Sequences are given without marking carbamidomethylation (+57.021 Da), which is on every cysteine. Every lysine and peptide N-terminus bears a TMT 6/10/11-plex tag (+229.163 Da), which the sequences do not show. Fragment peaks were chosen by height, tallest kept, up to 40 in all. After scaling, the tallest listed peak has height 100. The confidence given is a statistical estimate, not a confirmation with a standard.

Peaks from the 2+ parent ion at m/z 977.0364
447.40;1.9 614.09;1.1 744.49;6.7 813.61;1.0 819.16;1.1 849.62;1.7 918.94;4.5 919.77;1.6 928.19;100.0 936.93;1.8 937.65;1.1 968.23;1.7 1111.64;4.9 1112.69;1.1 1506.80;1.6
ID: SPAEAKS[Phospho]PAEAK
P(correct): 90%
Formula: C74[13C]12H145N17[15N]3O28P; Calculated mass: 1952.0588 Da; Error: -0.3 ppm; Explained intensity: 89%; Backbone bonds with an ion: 2 of 11; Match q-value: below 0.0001; Protein's organism: Mus musculus; Neutral mass: 1952.058 Da; Order not fixed by the main ion series: S1-S7, P8-E10, A11-K12
Labelled peaks:
447.40;1.9[y2+] 614.09;1.1[unassigned] 744.49;6.7[y5+] 813.61;1.0[y6-H3PO4+] 819.16;1.1[unassigned] 849.62;1.7[unassigned] 918.94;4.5[unassigned] 919.77;1.6[unassigned] 928.19;100.0[parent-H3PO4++] 936.93;1.8[unassigned] 937.65;1.1[unassigned] 968.23;1.7[unassigned] 1111.64;4.9[b7-H3PO4+] 1112.69;1.1[b7-H3PO4+ M+1] 1506.80;1.6[b10+]

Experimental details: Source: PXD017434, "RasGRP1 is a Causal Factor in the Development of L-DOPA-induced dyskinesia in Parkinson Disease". The sample material stems from Mus musculus. The proteins had been digested by trypsin. Precursors were fragmented using CID; instrument: Orbitrap Fusion. Fragment tolerance: 0.5 m/z.